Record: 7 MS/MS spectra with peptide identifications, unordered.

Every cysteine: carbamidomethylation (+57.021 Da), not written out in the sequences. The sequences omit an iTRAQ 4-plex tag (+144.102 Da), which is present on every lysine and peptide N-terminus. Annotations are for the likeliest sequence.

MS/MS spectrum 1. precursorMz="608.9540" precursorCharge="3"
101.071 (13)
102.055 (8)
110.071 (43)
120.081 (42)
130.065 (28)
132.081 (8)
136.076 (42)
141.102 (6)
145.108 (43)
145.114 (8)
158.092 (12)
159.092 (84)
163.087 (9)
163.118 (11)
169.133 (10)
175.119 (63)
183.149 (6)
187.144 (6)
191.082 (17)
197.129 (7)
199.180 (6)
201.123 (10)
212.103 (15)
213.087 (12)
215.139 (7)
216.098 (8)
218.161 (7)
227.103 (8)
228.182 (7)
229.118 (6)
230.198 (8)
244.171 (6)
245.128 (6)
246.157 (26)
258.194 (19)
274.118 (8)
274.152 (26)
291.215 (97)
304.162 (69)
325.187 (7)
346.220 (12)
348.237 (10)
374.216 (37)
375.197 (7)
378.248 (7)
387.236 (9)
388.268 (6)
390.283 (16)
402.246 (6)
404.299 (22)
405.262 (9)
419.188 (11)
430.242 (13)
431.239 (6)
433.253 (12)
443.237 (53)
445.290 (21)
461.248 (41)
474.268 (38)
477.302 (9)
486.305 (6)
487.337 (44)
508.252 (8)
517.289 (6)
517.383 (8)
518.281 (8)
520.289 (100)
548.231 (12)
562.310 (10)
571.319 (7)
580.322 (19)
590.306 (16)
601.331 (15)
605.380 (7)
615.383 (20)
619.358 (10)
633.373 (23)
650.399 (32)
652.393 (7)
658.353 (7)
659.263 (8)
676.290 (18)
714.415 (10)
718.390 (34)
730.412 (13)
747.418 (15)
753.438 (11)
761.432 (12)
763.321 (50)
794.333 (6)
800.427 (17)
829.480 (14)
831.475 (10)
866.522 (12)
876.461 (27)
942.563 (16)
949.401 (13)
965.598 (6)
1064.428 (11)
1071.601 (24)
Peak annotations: 175.119 [y1] | 304.162 [y2] | 419.188 [y3] | 548.231 [y4] | 676.290 [y5] | 763.321 [y6] | 949.401 [y7] | 1064.428 [y8] | 258.194 [b1] | 405.262 [b2] | 520.289 [b3] | 633.373 [b4] | 761.432 [b5] | 876.461 [b6] | 158.092 [y1-17] | 659.263 [y5-17] | 230.198 [a1] | 605.380 [a4] | 101.071 [Imm-Q] | 102.055 [Imm-E] | 120.081 [Imm-F] | 159.092 [Imm-W] | 145.108 [cleaved tag]
Candidate: IFDLQDWSQEDER
ID confidence: 0.99
Alternative assignments: nothing close
Formula: C77[13C]3H117N20[15N]O28; Precursor error: -2.5 ppm; Bonds covered: 12 of 12; Stretches of unproven order: none

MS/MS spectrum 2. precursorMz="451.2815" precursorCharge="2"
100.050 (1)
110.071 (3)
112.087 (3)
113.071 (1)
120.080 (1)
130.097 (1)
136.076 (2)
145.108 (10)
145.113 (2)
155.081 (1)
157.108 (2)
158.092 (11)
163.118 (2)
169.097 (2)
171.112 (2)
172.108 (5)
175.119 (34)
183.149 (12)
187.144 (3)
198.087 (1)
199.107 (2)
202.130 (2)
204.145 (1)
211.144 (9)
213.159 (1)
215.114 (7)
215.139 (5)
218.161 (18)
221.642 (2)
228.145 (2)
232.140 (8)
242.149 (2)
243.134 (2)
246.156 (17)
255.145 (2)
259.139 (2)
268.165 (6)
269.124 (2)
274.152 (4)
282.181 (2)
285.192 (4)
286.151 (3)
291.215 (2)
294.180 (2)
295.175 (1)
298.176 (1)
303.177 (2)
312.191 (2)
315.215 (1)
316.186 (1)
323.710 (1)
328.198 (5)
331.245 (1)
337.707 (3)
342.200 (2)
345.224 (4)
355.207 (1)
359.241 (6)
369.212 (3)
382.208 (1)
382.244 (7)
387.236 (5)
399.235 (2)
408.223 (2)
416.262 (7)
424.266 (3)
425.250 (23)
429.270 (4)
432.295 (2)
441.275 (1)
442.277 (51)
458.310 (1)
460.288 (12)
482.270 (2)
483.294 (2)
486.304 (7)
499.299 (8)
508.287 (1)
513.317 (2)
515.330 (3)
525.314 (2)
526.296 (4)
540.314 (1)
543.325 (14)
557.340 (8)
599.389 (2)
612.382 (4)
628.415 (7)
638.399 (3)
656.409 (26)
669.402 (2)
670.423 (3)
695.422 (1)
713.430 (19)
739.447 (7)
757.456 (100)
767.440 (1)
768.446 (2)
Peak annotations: 175.119 [y1] | 232.140 [y2] | 345.224 [y3] | 442.277 [y4] | 221.642 [y4(2+)] | 543.325 [y5] | 656.409 [y6] | 246.156 [b1] | 359.241 [b2] | 460.288 [b3] | 557.340 [b4] | 670.423 [b5] | 157.108 [y1-18] | 158.092 [y1-17] | 215.114 [y2-17] | 328.198 [y3-17] | 424.266 [y4-18] | 425.250 [y4-17] | 525.314 [y5-18] | 526.296 [y5-17] | 638.399 [y6-18] | 218.161 [a1] | 331.245 [a2] | 432.295 [a3] | 171.112 [int(LG)] | 183.149 [int(PL-28)] | 187.144 [int(LT-28)] | 199.107 [int(TP)] | 211.144 [int(PL)] | 215.139 [int(LT)] | 268.165 [int(PLG)] | 294.180 [int(LTP-18)] | 312.191 [int(LTP)] | 369.212 [int(TPLG)] | 112.087 [Imm-R-17] | 145.108 [cleaved tag]
Candidate: TLTPLGR
ID confidence: 0.98
Alternative assignments: nothing close
Formula: C37[13C]3H72N11[15N]O11; Precursor error: -3.3 ppm; Bonds covered: 6 of 6; Stretches of unproven order: none

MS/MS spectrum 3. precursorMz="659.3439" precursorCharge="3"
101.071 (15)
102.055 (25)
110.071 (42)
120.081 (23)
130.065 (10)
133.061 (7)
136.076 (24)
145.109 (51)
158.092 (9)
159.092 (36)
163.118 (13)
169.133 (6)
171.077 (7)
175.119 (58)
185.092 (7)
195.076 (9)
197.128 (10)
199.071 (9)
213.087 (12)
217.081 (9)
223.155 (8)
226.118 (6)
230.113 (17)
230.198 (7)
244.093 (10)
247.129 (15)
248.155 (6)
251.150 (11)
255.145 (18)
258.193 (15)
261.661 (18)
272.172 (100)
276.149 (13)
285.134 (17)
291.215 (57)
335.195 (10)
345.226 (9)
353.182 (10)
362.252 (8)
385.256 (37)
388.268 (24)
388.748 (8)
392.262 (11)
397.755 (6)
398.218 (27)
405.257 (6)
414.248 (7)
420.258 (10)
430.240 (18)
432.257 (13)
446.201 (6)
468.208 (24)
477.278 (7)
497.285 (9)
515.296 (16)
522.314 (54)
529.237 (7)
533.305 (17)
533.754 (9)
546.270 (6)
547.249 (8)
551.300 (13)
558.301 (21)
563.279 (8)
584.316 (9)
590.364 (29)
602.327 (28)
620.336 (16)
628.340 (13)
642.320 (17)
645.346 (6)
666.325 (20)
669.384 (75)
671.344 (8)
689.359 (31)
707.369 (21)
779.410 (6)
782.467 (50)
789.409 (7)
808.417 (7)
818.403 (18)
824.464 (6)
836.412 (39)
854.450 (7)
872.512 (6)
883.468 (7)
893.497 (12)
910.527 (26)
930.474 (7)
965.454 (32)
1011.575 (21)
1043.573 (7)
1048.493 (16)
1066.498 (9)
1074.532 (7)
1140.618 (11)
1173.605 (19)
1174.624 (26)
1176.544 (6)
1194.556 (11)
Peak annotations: 175.119 [y1] | 272.172 [y2] | 385.256 [y3] | 522.314 [y4] | 261.661 [y4(2+)] | 669.384 [y5] | 335.195 [y5(2+)] | 782.467 [y6] | 910.527 [y7] | 1011.575 [y8] | 1140.618 [y9] | 258.193 [b1] | 345.226 [b2] | 432.257 [b3] | 533.305 [b4] | 620.336 [b5] | 707.369 [b6] | 836.412 [b7] | 965.454 [b8] | 1066.498 [b9] | 1194.556 [b10] | 158.092 [y1-17] | 255.145 [y2-17] | 893.497 [y7-17] | 497.285 [y8-18(2+)] | 414.248 [b3-18] | 515.296 [b4-18] | 602.327 [b5-18] | 689.359 [b6-18] | 818.403 [b7-18] | 1048.493 [b9-18] | 1176.544 [b10-18] | 230.198 [a1] | 808.417 [a7] | 199.071 [int(SE-18)] | 217.081 [int(SE)] | 223.155 [int(HI-28)] | 230.113 [int(TQ)] | 251.150 [int(HI)] | 285.134 [int(FH)] | 398.218 [int(LFH)] | 101.071 [Imm-Q] | 102.055 [Imm-E] | 110.071 [Imm-H] | 120.081 [Imm-F] | 145.109 [cleaved tag]
Candidate: LSSTSSEETQLFHIPR
ID confidence: 0.99
Alternative assignments: nothing close
Formula: C83[13C]3H138N23[15N]O29; Precursor error: -1.7 ppm; Bonds covered: 15 of 15; Stretches of unproven order: none

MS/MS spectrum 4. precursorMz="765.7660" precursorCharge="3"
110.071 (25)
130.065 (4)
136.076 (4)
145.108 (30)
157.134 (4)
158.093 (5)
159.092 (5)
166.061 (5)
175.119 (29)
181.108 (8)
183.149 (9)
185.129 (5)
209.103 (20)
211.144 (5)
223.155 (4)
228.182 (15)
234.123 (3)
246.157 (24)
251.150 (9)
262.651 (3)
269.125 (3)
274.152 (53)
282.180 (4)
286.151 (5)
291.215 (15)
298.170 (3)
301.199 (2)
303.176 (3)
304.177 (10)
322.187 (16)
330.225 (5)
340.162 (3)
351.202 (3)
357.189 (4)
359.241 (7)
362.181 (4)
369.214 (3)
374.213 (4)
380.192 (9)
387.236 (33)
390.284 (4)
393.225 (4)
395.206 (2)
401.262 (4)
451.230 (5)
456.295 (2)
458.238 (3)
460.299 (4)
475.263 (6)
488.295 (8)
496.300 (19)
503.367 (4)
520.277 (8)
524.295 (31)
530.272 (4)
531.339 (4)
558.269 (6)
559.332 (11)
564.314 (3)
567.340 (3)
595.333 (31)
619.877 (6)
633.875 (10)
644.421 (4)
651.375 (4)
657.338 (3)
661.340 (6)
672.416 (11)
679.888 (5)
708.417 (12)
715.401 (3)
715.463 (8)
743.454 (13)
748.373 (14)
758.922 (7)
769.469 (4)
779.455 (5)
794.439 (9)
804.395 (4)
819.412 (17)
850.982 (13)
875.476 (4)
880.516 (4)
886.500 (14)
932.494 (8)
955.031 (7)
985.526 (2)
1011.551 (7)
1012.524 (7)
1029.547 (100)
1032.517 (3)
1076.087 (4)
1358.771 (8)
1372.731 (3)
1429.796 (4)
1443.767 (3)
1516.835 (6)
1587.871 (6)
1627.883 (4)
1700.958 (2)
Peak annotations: 175.119 [y1] | 303.176 [y2] | 374.213 [y3] | 475.263 [y4] | 661.340 [y5] | 748.373 [y6] | 819.412 [y7] | 932.494 [y8] | 1029.547 [y9] | 651.375 [y10(2+)] | 1358.771 [y11] | 679.888 [y11(2+)] | 1429.796 [y12] | 715.401 [y12(2+)] | 1516.835 [y13] | 758.922 [y13(2+)] | 1587.871 [y14] | 794.439 [y14(2+)] | 1700.958 [y15] | 850.982 [y15(2+)] | 886.500 [y16(2+)] | 955.031 [y17(2+)] | 274.152 [b1] | 387.236 [b2] | 524.295 [b3] | 262.651 [b3(2+)] | 595.333 [b4] | 298.170 [b4(2+)] | 708.417 [b5] | 779.455 [b6] | 633.875 [b10(2+)] | 158.093 [y1-17] | 286.151 [y2-17] | 357.189 [y3-17] | 458.238 [y4-17] | 1012.524 [y9-17] | 246.157 [a1] | 359.241 [a2] | 496.300 [a3] | 567.340 [a4] | 157.134 [int(AL-28)] | 181.108 [int(HA-28)] | 183.149 [int(PL-28)] | 185.129 [int(AL)] | 209.103 [int(HA)] | 211.144 [int(PL)] | 223.155 [int(IH-28)] | 251.150 [int(IH)] | 282.180 [int(PLA)] | 322.187 [int(IHA)] | 330.225 [int(GK)] | 369.214 [int(PLAS)] | 393.225 [int(HALA)] | 401.262 [int(AGK)] | 488.295 [int(SAGK)] | 110.071 [Imm-H] | 159.092 [Imm-W] | 145.108 [cleaved tag]
Candidate: EIHALASAGKPLASWTAQR
ID confidence: 0.99
Alternative assignments: nothing close
Formula: C97[13C]6H167N29[15N]2O28; Precursor error: +1.0 ppm; Bonds covered: 18 of 18; Stretches of unproven order: none

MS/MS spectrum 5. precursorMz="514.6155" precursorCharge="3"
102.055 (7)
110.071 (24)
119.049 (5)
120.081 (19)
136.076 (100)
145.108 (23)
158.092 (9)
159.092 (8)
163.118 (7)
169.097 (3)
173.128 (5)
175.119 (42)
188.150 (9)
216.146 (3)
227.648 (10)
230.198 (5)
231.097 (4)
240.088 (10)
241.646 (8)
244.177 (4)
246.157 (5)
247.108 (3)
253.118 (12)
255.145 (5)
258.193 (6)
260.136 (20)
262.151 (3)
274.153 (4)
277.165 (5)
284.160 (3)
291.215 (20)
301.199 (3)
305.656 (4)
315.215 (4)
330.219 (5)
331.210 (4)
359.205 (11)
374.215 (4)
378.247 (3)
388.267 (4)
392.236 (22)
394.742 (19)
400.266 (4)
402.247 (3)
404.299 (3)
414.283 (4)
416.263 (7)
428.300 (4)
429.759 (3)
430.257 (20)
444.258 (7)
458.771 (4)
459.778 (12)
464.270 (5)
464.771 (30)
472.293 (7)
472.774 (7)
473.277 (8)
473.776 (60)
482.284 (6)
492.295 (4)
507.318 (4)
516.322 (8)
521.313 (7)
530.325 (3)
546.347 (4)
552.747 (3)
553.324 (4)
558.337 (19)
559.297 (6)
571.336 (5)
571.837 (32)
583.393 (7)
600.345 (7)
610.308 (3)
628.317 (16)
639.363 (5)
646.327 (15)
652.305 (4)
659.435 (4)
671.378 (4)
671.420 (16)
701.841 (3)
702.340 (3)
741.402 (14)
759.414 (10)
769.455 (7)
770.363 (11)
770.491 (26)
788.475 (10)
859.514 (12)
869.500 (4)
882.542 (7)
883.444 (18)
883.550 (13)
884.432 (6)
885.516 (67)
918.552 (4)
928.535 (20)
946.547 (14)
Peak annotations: 253.118 [y2] | 274.153 [b1] | 546.347 [b2] | 659.435 [b3] | 330.219 [b3(2+)] | 788.475 [b4] | 394.742 [b4(2+)] | 859.514 [b5] | 430.257 [b5(2+)] | 946.547 [b6] | 473.776 [b6(2+)] | 530.325 [b7(2+)] | 928.535 [b6-18] | 464.771 [b6-18(2+)] | 521.313 [b7-18(2+)] | 571.837 [b8-18(2+)] | 246.157 [a1] | 918.552 [a6] | 102.055 [Imm-E] | 136.076 [Imm-Y] | 145.108 [cleaved tag]
Candidate: EKLEASITEYA
ID confidence: 0.99
Alternative assignments: nothing close
Formula: C63[13C]6H112N14[15N]2O23; Precursor error: +1.2 ppm; Bonds covered: 8 of 10; Stretches of unproven order: T8-E9, Y10-A11

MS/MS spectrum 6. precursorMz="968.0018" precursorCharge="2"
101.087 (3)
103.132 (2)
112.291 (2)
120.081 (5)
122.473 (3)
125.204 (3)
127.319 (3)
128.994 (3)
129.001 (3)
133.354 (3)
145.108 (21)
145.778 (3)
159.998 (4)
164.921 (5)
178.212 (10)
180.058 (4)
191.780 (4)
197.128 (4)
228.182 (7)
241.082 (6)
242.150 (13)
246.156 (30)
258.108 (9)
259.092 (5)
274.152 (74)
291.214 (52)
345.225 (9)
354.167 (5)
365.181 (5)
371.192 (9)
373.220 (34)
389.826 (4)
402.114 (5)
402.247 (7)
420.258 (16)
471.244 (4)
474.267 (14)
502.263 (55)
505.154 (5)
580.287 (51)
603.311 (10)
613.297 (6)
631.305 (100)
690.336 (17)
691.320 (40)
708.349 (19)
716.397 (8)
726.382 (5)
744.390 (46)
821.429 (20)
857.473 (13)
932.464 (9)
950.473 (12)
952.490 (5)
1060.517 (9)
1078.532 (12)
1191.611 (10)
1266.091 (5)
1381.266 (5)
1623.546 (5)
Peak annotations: 291.214 [y1] | 420.258 [y2] | 580.287 [y3] | 708.349 [y4] | 821.429 [y5] | 950.473 [y6] | 1078.532 [y7] | 1191.611 [y8] | 274.152 [b1] | 373.220 [b2] | 502.263 [b3] | 631.305 [b4] | 744.390 [b5] | 857.473 [b6] | 402.247 [y2-18] | 690.336 [y4-18] | 691.320 [y4-17] | 932.464 [y6-18] | 1060.517 [y7-18] | 613.297 [b4-18] | 726.382 [b5-18] | 246.156 [a1] | 345.225 [a2] | 474.267 [a3] | 603.311 [a4] | 716.397 [a5] | 241.082 [int(EE-18)] | 242.150 [int(LQ)] | 258.108 [int(QE)] | 259.092 [int(EE)] | 371.192 [int(LQE)] | 471.244 [int(VEEL)] | 145.108 [cleaved tag]
Candidate: EVEELLQEIQCEK
ID confidence: 0.99
Alternative assignments: nothing close
Formula: C77[13C]6H139N19[15N]2O29S; Precursor error: -1.0 ppm; Bonds covered: 12 of 12; Stretches of unproven order: none

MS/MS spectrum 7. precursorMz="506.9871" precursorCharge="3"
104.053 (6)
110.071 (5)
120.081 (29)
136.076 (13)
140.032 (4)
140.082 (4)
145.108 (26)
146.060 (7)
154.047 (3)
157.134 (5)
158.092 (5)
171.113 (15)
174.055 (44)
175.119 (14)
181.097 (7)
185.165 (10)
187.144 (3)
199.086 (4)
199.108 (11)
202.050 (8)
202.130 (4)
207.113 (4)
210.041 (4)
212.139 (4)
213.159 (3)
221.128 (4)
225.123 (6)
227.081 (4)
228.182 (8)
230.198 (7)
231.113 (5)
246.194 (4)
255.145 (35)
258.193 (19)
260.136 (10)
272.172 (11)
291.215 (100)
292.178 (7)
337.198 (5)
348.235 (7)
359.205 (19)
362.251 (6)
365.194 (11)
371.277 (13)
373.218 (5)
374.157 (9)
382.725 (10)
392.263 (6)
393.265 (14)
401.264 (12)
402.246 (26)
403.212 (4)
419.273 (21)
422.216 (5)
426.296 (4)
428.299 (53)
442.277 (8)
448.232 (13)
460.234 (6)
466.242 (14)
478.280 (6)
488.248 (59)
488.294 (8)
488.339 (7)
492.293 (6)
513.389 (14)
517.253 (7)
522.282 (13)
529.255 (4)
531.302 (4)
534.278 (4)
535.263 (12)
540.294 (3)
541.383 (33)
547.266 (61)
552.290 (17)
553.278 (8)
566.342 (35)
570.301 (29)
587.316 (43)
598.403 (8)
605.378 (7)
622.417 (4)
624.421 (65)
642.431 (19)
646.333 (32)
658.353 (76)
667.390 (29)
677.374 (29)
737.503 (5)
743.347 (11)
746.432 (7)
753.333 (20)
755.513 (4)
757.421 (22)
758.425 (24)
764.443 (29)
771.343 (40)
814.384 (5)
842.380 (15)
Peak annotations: 291.215 [y1] | 419.273 [y2] | 566.342 [y3] | 667.390 [y4] | 764.443 [y5] | 382.725 [y5(2+)] | 258.193 [b1] | 371.277 [b2] | 428.299 [b3] | 541.383 [b4] | 642.431 [b5] | 755.513 [b6] | 401.264 [y2-18] | 402.246 [y2-17] | 746.432 [y5-18] | 624.421 [b5-18] | 737.503 [b6-18] | 230.198 [a1] | 513.389 [a4] | 120.081 [Imm-F] | 145.108 [cleaved tag]
Candidate: LIGITLPTFQK
ID confidence: 0.99
Alternative assignments: nothing close
Formula: C67[13C]6H123N15[15N]2O17; Precursor error: -2.0 ppm; Bonds covered: 10 of 10; Stretches of unproven order: none

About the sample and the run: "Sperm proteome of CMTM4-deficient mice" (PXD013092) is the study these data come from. Source species: Mus musculus. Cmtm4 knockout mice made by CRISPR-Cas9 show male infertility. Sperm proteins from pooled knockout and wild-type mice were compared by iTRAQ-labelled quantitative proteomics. Protease for the digest: trypsin. Measured on Q Exactive.